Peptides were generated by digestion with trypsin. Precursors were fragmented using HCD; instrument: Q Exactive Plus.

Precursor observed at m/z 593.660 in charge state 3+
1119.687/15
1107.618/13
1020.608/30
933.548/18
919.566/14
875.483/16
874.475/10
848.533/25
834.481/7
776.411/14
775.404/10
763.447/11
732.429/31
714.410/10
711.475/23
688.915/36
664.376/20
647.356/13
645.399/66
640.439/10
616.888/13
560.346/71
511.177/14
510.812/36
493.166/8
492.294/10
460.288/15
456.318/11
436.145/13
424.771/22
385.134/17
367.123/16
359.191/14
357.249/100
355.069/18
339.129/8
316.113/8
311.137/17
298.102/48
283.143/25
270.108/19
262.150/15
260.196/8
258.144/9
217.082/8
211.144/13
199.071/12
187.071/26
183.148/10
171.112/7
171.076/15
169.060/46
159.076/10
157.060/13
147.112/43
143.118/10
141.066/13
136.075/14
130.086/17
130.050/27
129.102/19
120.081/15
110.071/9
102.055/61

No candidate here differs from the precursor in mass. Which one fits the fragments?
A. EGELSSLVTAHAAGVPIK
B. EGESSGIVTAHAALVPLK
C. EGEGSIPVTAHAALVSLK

EGESSGIVTAHAALVPLK, choice B.

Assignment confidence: firm
Peak identities:
147.11: y1
260.20: y2
357.25: y3
456.32: y4
640.44: y6
711.48: y7
848.53: y8
424.77: y8 2+
919.57: y9
460.29: y9 2+
1020.61: y10
510.81: y10 2+
1119.69: y11
560.35: y11 2+
616.89: y12 2+
645.40: y13 2+
688.92: y14 2+
732.43: y15 2+
187.07: b2
316.11: b3
129.10: y1-H2O
130.09: y1-NH3
169.06: b2-H2O
298.10: b3-H2O
385.13: b4-H2O
102.06: a1
159.08: a2
143.12: int(GI-CO)
171.11: int(GI)
183.15: int(PL-CO)
199.07: int(ES-H2O)
211.14: int(PL)
217.08: int(ES)
258.14: int(SGI)
110.07: immonium H